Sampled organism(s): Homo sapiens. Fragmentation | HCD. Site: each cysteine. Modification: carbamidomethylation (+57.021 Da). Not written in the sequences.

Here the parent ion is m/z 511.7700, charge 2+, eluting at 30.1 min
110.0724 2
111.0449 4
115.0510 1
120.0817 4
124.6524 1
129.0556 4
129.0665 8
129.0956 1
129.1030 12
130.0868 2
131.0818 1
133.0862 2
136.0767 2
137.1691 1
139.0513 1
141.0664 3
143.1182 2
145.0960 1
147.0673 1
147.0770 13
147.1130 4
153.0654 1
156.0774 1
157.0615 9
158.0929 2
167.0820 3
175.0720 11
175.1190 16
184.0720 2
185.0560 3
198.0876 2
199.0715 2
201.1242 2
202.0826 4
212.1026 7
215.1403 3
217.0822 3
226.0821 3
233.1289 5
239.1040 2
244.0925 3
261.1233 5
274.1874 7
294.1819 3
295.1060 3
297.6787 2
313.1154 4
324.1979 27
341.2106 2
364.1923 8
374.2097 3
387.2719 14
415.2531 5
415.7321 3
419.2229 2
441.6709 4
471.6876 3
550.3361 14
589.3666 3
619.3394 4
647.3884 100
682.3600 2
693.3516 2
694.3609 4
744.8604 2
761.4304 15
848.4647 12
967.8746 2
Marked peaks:
175.1190	y1
274.1874	y2
387.2719	y3
550.3361	y4
647.3884	y5
324.1979	y5++
761.4304	y6
848.4647	y7
175.0720	b2
158.0929	y1-NH3
415.7321	y7-H2O++
157.0615	b2-H2O
244.0925	b3-H2O
147.0770	a2
184.0720	internal-SN-H2O
202.0826	internal-SN
212.1026	internal-NP
233.1289	internal-PY-CO
261.1233	internal-PY
374.2097	internal-PYL
136.0767	Imm-Y
Best hit: SSSNPYLVR
Match probability: 99%
Mods: none
Formula: C44H71N13O15
Theoretical neutral mass: 1021.5193 Da
Share of listed intensity explained: 67%
Bond coverage: 7 of 8
Protein match: Metastasis-associated protein MTA2 (MTA2, O94776)
Protein's organism: Homo sapiens
Observed mass: 1021.525 Da